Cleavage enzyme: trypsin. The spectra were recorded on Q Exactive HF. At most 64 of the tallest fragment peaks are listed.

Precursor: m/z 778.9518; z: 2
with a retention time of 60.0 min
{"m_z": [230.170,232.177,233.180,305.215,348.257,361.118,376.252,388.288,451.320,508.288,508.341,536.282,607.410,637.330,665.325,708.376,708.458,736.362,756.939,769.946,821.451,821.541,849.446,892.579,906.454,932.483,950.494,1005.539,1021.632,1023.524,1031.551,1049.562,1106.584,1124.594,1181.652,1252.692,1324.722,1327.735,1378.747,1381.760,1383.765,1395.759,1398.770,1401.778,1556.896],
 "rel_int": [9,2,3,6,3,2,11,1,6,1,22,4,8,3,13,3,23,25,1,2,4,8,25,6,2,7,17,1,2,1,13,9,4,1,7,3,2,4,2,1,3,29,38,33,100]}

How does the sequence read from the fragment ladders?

The 2+ precursor ion, m/z 778.9518, has neutral mass 1555.889 Da.

We read the y series from the C-terminus, starting from water plus a proton (19.018):
y1 451.320: +432.302 = K(+304.21)
y2 508.341: +57.021 = G
y3 607.410: +99.069 = V
y4 708.458: +101.048 = T
y5 821.541: +113.083 = L/I
y6 892.579: +71.038 = A
y8 1181.652: +289.073 = a gap that fits C(+57.02) + E (order open)
The last y ion falls 375.24 short of MH+, which corresponds to A with the terminal +304.21

Reading from the N-terminal end, the b series starts at a proton (1.007):
b1 376.252: +375.245 = A with the terminal +304.21
b2 536.282: +160.030 = C(+57.02)
b3 665.325: +129.043 = E
b4 736.362: +71.037 = A
b5 849.446: +113.084 = L/I
b6 950.494: +101.048 = T
b7 1049.562: +99.068 = V
b8 1106.584: +57.022 = G
Beyond the last b ion, up to the whole peptide (MH+, less water): 432.30 = K(+304.21)

The spectrum matches [TMTpro]-AC[Carbamidomethyl]EAITVGK[TMTpro], whose calculated mass is 1555.889 Da. The mass differences alone cannot distinguish L from I.

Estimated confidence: high, 99%
Labelled peaks: precursor (1556.896), b4 (736.362), b5 (849.446), y4 (708.458), y2 (508.341), b6 (950.494), b3 (665.325), b7-H2O (1031.551), b1 (376.252), b7 (1049.562), y3 (607.410), y5 (821.541), y8 (1181.652), b6-H2O (932.483), y6 (892.579), y1 (451.320), intact tag (305.215), b8 (1106.584), b2 (536.282), a5 (821.451), a1 (348.257), a3 (637.330), precursor-H2O²⁺ (769.946), internal C[Carbamidomethyl]EA (361.118), a2 (508.288)